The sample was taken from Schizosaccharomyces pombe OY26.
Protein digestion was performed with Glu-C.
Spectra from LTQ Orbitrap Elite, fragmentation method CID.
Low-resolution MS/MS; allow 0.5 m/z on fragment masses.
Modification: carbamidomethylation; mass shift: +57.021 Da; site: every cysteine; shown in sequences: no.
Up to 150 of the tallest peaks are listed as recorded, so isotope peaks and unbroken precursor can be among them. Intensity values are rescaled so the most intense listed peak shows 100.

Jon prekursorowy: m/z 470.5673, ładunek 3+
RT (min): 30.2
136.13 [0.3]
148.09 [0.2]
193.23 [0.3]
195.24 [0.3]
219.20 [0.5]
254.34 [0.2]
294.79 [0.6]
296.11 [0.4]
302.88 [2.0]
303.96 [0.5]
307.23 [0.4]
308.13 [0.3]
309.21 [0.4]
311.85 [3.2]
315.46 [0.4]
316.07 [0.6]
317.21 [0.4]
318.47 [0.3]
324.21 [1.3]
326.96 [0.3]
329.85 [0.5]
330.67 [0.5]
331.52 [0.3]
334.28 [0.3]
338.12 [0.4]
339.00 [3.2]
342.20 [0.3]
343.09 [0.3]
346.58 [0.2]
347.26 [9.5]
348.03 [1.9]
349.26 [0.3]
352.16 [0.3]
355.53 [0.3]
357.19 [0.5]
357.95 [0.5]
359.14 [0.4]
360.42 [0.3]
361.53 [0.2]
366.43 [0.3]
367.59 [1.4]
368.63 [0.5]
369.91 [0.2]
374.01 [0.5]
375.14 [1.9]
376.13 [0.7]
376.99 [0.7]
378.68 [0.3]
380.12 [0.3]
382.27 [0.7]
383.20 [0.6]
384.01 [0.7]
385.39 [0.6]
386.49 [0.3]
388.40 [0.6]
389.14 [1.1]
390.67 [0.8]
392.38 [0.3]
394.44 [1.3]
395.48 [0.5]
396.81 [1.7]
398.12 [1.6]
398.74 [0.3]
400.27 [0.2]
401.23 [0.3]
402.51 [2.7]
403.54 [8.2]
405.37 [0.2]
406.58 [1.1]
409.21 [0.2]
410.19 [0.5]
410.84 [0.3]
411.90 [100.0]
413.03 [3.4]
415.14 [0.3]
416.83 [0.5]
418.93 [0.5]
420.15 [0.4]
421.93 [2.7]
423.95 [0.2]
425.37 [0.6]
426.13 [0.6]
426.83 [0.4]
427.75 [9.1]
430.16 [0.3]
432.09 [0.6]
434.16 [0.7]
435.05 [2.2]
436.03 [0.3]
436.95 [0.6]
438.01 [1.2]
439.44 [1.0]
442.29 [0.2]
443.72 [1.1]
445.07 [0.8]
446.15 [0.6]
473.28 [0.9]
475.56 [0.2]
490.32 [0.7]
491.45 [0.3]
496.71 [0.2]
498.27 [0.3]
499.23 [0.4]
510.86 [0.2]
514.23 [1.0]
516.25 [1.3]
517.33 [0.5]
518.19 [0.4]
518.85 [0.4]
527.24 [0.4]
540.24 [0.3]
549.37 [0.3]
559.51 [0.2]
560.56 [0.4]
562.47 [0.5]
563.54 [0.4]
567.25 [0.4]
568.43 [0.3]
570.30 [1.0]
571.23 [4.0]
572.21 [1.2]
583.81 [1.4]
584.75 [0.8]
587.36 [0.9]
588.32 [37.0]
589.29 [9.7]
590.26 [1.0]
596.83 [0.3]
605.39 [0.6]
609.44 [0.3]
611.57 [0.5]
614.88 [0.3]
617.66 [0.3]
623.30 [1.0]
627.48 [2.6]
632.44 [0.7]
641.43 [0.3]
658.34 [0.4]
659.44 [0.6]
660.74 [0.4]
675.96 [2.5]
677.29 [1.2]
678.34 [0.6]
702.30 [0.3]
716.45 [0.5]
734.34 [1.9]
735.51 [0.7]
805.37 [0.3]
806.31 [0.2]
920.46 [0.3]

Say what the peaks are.
y7++ 411.90; y12++ 627.48; b6 588.32; b12+++ 421.93; b6-NH3 571.23; b6-NH3 M+1 572.21; b6 M+1 589.29

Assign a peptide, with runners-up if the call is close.
RSSAADAGYRRAE
Est. probability: 99%

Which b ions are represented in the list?
b6 and b12.